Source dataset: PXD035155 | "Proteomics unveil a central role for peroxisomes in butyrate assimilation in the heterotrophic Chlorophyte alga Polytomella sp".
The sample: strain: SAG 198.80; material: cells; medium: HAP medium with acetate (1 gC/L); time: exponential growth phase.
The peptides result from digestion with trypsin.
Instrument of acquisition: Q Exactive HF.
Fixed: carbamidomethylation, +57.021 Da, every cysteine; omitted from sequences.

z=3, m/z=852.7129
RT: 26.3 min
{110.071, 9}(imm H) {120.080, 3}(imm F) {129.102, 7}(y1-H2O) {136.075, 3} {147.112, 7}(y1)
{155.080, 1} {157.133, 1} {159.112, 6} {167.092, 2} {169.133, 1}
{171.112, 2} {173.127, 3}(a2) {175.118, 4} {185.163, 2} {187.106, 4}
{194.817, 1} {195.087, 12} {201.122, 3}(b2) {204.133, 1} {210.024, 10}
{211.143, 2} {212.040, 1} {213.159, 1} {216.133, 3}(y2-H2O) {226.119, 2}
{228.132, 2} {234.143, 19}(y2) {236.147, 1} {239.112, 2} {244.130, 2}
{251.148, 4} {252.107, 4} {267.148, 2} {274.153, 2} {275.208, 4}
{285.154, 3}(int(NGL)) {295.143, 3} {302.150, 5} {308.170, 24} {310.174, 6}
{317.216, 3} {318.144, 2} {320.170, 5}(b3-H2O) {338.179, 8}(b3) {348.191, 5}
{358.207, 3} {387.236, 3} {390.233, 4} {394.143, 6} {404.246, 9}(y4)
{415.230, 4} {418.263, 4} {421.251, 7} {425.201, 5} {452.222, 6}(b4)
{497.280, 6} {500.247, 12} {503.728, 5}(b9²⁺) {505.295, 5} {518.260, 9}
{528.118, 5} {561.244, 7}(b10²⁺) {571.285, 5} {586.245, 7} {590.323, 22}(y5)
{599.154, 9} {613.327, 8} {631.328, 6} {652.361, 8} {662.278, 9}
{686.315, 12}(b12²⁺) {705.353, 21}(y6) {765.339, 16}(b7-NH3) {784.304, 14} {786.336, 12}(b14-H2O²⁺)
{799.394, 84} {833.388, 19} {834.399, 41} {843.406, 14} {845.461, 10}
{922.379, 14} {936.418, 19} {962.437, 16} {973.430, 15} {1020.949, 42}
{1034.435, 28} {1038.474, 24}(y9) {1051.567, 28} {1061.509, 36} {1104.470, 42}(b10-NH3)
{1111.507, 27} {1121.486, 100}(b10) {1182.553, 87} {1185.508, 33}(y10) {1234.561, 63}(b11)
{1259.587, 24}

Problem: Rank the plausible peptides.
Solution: {"VTHNGLCHSDLHM[Oxidation]AFDDWGISK": "very strong"}

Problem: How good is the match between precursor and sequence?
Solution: The m/z calculates to 852.7180, so the error is -6.0 ppm.

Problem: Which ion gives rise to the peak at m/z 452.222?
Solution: The signal at m/z 452.222 corresponds to b4, namely the first 4 residues (VTHN), charge 1+.

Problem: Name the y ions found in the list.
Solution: y1, y2, y4, y5, y6, y9 and y10.